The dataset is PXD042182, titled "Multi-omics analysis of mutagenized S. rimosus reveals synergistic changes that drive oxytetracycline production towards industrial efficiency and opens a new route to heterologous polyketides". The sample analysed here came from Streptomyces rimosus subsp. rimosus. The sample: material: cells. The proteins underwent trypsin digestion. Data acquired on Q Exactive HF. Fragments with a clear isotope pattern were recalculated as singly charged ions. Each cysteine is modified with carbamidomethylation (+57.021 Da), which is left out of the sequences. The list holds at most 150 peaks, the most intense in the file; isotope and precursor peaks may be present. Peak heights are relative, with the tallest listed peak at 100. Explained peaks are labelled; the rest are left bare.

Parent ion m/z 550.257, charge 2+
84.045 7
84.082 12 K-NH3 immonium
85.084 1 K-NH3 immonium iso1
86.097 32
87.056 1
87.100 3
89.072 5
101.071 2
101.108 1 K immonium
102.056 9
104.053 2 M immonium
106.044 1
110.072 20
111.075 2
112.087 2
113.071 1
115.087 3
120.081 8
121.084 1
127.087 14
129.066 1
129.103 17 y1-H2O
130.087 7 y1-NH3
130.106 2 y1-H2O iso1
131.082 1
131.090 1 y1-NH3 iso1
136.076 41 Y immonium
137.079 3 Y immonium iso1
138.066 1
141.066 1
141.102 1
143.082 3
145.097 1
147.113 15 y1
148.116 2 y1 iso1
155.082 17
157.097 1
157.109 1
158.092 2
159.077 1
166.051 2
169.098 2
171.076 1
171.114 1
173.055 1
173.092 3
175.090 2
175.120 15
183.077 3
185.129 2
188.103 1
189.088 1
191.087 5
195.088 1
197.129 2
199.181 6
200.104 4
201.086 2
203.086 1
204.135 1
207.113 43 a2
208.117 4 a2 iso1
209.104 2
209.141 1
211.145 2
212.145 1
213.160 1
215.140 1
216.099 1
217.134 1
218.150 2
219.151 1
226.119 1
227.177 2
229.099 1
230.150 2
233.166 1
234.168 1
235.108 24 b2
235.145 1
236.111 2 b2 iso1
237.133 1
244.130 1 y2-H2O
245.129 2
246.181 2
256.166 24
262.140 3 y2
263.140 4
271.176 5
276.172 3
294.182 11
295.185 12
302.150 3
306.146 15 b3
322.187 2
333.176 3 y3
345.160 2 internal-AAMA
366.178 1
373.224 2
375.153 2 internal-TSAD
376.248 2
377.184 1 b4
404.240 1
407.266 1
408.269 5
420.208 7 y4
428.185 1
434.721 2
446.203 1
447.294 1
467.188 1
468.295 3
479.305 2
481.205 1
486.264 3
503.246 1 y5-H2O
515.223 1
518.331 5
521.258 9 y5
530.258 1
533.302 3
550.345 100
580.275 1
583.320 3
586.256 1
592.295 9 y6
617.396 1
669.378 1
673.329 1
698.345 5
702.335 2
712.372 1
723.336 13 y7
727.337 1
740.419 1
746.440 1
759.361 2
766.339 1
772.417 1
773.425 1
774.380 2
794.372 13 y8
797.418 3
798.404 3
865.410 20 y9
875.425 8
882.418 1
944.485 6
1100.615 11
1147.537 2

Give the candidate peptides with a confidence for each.
AYAAMATSADK (firm)

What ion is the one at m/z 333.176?
The ion at m/z 333.176 is y3, corresponding to the last 3 residues (ADK), charge 1+.

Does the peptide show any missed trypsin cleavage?
No missed cleavages.

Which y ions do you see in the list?
y1, y2, y3, y4, y5, y6, y7, y8 and y9.